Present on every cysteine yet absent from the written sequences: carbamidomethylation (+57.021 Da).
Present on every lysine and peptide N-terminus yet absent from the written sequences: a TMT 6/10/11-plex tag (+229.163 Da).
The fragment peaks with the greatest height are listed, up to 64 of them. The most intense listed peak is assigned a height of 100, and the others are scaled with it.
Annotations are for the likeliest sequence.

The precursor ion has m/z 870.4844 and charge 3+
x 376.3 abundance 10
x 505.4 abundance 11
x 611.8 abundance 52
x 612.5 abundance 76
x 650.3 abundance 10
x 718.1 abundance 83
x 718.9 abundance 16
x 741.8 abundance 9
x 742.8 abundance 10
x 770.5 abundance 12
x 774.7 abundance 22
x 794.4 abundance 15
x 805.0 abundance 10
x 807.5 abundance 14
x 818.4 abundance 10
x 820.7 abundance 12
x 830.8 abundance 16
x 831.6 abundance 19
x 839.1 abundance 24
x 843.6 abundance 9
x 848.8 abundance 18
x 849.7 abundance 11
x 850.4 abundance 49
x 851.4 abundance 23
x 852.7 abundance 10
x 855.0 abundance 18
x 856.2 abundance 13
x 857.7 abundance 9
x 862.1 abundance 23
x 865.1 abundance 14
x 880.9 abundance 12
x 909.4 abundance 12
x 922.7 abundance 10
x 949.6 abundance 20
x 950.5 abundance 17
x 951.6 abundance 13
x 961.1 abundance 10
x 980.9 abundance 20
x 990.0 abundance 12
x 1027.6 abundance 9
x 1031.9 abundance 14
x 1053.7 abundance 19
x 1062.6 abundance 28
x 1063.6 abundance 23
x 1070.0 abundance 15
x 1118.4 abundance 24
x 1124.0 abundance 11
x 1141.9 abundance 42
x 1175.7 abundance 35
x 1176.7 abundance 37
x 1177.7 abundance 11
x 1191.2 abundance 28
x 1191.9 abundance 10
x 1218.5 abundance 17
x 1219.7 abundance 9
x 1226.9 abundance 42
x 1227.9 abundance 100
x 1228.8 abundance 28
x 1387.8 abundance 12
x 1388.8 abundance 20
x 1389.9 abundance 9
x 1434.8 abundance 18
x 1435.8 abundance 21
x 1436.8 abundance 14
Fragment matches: 718.1 is y8++, 611.8 is y6++, 850.4 is b6+, 1175.7 is b9+, 1062.6 is b8+, 851.4 is b6+ M+1, 1063.6 is b8+ M+1, 774.7 is y9++, 949.6 is b7+, 980.9 is y13++, 1434.8 is y8+, 794.4 is y4+, 1387.8 is b11+, 880.9 is y11++, 505.4 is y2+, 376.3 is y1+, 650.3 is b4+
Ranked matches:
  VGYTAEVLLPDKACEEK, probability 99%
Share of listed intensity explained: 33%
Bond coverage: 9 of 16
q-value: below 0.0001
Precursor neutral mass: 2608.431 Da
Stretches of unproven order: V1-T4, A5-E6, P10-D11, K12-A13, C14-E15

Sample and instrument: The sample analysed here came from Rattus norvegicus. Experimental condition: strain: Han Wistar (RjHan:WI); time: 12 weeks on diet; diet: CDAA and CSAA animals mixed in one TMT plex. The sample was digested using trypsin. Tandem mass spectra were obtained on Orbitrap Fusion Lumos by means of CID fragmentation. Fragment masses are of low resolution, good to about 0.5 m/z.